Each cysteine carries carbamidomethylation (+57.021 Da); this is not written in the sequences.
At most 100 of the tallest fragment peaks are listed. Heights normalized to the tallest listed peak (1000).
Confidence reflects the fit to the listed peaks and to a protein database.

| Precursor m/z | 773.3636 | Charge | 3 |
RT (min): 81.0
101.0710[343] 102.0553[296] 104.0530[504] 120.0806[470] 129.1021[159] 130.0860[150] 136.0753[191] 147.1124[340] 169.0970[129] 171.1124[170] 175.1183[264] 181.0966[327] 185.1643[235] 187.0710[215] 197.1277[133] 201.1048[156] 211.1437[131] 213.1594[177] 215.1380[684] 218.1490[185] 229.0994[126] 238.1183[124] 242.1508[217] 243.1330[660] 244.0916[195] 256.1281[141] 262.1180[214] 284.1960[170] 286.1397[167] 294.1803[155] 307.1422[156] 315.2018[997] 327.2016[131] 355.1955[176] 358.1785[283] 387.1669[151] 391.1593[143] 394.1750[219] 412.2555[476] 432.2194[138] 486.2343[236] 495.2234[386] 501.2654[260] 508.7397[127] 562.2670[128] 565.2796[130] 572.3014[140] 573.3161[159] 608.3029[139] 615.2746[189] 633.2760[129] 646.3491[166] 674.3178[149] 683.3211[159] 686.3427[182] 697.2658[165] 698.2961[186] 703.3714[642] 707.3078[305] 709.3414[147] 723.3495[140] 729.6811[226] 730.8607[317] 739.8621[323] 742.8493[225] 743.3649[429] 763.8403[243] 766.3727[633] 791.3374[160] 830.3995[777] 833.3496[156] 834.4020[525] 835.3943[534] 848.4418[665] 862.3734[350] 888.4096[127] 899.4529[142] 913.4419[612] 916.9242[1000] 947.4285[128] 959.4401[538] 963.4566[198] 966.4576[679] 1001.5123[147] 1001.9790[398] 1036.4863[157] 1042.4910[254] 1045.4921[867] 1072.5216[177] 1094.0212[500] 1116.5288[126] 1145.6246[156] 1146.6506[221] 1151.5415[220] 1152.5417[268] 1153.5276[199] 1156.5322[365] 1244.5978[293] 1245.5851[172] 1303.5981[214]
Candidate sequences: no confident match
Observed mass: 2317.069 Da

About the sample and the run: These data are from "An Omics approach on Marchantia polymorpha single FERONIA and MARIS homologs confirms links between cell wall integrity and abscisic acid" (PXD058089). This sample is of Marchantia polymorpha origin. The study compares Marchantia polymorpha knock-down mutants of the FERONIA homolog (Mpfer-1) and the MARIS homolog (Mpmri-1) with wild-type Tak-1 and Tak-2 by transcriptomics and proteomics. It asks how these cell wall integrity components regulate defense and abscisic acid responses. Recorded for this sample: run type: fraction series; material: thallus with rhizoids; pooled conditions: Tak-1, Tak-2, Mpfer-1, Mpmri-1; extract: strong cation exchange fractionation; fraction: SCX fraction 5. Digestion of the proteins employed trypsin. The measurements used Q Exactive Plus as the mass spectrometer and HCD for fragmentation.